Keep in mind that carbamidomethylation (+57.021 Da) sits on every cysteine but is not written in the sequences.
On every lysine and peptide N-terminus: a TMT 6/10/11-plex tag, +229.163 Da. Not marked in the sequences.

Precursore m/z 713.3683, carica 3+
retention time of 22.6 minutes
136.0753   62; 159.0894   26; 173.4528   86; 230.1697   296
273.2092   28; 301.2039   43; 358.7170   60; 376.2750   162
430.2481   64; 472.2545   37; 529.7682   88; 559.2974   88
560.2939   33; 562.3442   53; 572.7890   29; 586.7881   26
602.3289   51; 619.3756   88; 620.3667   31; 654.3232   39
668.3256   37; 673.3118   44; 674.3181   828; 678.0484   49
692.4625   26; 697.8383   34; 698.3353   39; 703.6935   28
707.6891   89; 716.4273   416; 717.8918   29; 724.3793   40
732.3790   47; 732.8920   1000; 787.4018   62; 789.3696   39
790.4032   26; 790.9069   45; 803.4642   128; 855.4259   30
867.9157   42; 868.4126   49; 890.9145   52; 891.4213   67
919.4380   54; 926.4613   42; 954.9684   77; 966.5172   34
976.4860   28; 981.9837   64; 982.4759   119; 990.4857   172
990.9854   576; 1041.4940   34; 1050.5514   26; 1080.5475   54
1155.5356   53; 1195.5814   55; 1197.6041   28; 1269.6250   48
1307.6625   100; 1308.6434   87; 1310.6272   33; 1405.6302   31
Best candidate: AEEDLRDNYSPGWK, near certain
Modifications: only the fixed ones
Formula: C89[13C]8H146N22[15N]2O30
Mass error: -0.7 ppm
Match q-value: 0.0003
Precursor neutral mass: 2137.083 Da
Order not fixed by the main ion series: G12-W13
Matched peaks:
y10^2 732.8920
b4 674.3181
y4 716.4273
tag ion 230.1697
y1 376.2750
y5 803.4642
parent-NH3^3 707.6891
b3 559.2974
b7^2 529.7682
y3 619.3756
b2 430.2481
b5 787.4018
immonium Y 136.0753
y4^2 358.7170
y8 1195.5814
y13^2 919.4380
b8-NH3 1155.5356
y11^2+i 790.9069
b1 301.2039
y10-NH3^2 724.3793
b6^2 472.2545
b9^2 668.3256
y6 966.5172
b7-NH3 1041.4940
b10-NH3 1405.6302
a1 273.2092
immonium W 159.0894
y11^2 790.4032
b8^2 586.7881

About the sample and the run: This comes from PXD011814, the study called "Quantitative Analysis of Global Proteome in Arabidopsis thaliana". Material from Arabidopsis thaliana was analysed. Sample details: material: seedling. The proteins underwent trypsin digestion. Data were collected with HCD fragmentation on Q Exactive.